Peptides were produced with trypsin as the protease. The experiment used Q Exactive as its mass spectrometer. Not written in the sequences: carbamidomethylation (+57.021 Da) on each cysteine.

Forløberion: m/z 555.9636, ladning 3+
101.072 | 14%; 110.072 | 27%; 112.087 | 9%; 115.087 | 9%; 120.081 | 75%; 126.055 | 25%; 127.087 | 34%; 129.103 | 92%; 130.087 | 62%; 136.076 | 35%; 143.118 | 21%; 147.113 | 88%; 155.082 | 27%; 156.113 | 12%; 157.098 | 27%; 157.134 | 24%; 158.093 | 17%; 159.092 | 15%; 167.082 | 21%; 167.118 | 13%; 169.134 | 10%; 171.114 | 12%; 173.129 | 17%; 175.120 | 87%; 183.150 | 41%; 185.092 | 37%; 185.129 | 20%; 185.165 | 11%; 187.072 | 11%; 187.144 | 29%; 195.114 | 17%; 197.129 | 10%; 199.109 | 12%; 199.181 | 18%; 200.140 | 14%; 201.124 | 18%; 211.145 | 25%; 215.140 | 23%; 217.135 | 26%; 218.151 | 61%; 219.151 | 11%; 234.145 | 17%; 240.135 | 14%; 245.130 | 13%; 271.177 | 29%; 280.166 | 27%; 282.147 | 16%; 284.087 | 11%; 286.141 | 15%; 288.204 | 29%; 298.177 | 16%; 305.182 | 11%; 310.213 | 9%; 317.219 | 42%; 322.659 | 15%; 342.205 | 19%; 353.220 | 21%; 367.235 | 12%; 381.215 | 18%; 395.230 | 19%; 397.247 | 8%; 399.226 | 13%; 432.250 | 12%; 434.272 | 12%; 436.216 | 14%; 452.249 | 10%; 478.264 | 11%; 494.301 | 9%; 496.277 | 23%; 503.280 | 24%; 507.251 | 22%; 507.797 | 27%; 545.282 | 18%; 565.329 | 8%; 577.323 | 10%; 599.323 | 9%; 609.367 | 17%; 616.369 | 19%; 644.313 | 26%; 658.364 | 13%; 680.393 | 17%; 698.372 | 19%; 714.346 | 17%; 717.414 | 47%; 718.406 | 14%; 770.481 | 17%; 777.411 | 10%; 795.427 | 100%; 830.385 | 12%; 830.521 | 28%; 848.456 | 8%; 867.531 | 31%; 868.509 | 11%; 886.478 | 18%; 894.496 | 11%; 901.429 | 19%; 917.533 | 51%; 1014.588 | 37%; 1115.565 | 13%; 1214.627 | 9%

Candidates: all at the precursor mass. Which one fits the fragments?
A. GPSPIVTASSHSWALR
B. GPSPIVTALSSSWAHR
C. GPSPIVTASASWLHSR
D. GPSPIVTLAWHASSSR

The answer is D, GPSPIVTLAWHASSSR. Matched fragment ions of the b and y series: 6 for A, 6 for B, 6 for C and 11 for D.

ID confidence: high
Identified fragments:
175.12	y1
127.09	a2
110.07	imm. H
155.08	b2
644.31	y6
507.25	y5
901.43	y8
158.09	y1-17
322.66	y6^2
159.09	imm. W
436.22	y4
1115.57	y10
830.39	y7
452.25	b5
112.09	imm. R-17
1214.63	y11